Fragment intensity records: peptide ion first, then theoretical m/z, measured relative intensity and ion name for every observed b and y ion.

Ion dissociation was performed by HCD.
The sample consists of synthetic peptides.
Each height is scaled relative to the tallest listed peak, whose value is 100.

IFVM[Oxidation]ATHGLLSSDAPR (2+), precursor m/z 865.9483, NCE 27
175.119|6 = y1
261.160|35 = b2
272.172|16 = y2
343.209|95 = y3
360.228|18 = b3
458.236|6 = y4
507.264|12 = b4
526.778|8 = y10++
545.268|15 = y5
550.302|4 = b10++
577.302|7 = y11++
578.301|9 = b5
612.820|9 = y12++
632.300|35 = y6
679.348|7 = b6
686.338|50 = y13++
735.872|75 = y14++
745.384|28 = y7
809.406|35 = y15++
816.407|22 = b7
858.468|20 = y8
873.429|13 = b8
915.489|100 = y9
986.513|13 = b9
1052.548|68 = y10
1099.597|14 = b10
1153.596|41 = y11
1186.629|4 = b11
1224.633|33 = y12
1371.669|16 = y13
1388.688|34 = b13
1459.725|9 = b14
1470.737|5 = y14

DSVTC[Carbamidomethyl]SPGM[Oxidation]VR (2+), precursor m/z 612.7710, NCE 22
175.119|11 = y1
203.066|6 = b2
274.187|9 = y2
302.135|26 = b3
403.182|44 = b4
411.683|6 = y7++
462.207|57 = y8++
478.244|5 = y4
511.742|37 = y9++
563.213|10 = b5
575.297|88 = y5
650.245|14 = b6
662.329|83 = y6
822.360|68 = y7
923.407|100 = y8

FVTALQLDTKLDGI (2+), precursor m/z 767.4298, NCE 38
132.102|12 = y1
189.123|17 = y2
247.144|100 = b2
348.192|56 = b3
417.234|5 = y4
419.229|23 = b4
532.313|8 = b5
545.329|34 = y5
646.377|37 = y6
660.372|3 = b6
761.404|21 = y7
874.488|20 = y8
1002.547|6 = y9
1115.631|5 = y10
1186.668|2 = y11
1287.715|3 = y12

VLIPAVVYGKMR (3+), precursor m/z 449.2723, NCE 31
175.119|5 = y1
213.160|54 = b2
306.159|2 = y2
326.244|2 = b3
327.673|2 = y5++
377.207|4 = y6++
426.742|10 = y7++
434.254|2 = y3
462.260|9 = y8++
491.276|17 = y4
494.334|1 = b5
510.787|100 = y9++
567.329|15 = y10++
593.402|1 = b6
623.871|1 = y11++
654.339|30 = y5
753.408|26 = y6
852.476|16 = y7
923.513|13 = y8
1020.566|6 = y9

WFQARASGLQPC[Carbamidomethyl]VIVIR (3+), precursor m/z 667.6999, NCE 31
175.119|8 = y1
288.203|3 = y2
334.155|5 = b2
387.271|6 = y3
428.757|31 = y7++
462.214|1 = b3
500.355|13 = y4
509.267|5 = b9++
599.424|17 = y5
689.352|2 = b5
734.924|1 = y13++
759.455|14 = y6
770.443|7 = y14++
834.472|20 = y15++
847.421|2 = b7
856.507|100 = y7
904.442|9 = b8
908.007|9 = y16++
984.566|3 = y8
1017.526|23 = b9
1145.585|16 = b10

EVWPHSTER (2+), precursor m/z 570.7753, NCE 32
175.119|12 = y1
229.118|7 = b2
315.154|26 = y5++
363.680|39 = y6++
415.198|3 = b3
456.720|12 = y7++
492.241|23 = y4
506.254|3 = y8++
629.300|20 = y5
726.353|100 = y6
912.432|19 = y7

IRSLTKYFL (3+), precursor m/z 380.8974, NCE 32
132.102|100 = y1
179.116|8 = b3++
270.192|55 = b2
279.170|24 = y2
357.224|98 = b3
431.761|47 = b7++
470.309|55 = b4
505.295|21 = b8++
514.300|4 = y8++
571.356|61 = b5
671.376|12 = y5
699.451|90 = b6
862.515|9 = b7